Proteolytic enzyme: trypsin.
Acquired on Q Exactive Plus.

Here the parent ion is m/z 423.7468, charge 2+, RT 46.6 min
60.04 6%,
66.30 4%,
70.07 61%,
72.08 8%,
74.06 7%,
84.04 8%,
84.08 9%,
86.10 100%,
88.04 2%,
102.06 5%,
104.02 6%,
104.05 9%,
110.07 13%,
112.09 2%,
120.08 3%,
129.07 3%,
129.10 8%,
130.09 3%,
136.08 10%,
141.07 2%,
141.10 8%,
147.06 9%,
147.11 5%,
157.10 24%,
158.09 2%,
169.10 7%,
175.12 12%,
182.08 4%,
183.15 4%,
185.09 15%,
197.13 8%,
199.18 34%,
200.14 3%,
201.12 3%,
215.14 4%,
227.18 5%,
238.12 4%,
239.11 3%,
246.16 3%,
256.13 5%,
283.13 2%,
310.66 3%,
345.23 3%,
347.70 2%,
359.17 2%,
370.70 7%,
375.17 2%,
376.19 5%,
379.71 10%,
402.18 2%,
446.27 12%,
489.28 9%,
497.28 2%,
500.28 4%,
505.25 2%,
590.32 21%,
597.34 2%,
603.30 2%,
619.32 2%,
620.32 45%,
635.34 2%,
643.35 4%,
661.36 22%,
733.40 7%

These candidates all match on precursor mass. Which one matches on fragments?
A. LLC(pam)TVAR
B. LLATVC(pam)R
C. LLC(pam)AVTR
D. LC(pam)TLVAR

A, peptide LLC(pam)TVAR. A count of matched b and y ions gives 8 for A, 5 for B, 6 for C and 4 for D.

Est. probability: 90%
Ions assigned: 175.12 is y(1); 246.16 is y(2); 345.23 is y(3); 446.27 is y(4); 620.32 is y(5); 310.66 is y(5)²⁺; 733.40 is y(6); 227.18 is b(2); 158.09 is y(1)-NH3; 199.18 is a(2); 375.17 is int. C(pam)TV; 72.08 is immonium V; 74.06 is immonium T; 86.10 is immonium L/I; 112.09 is immonium R-NH3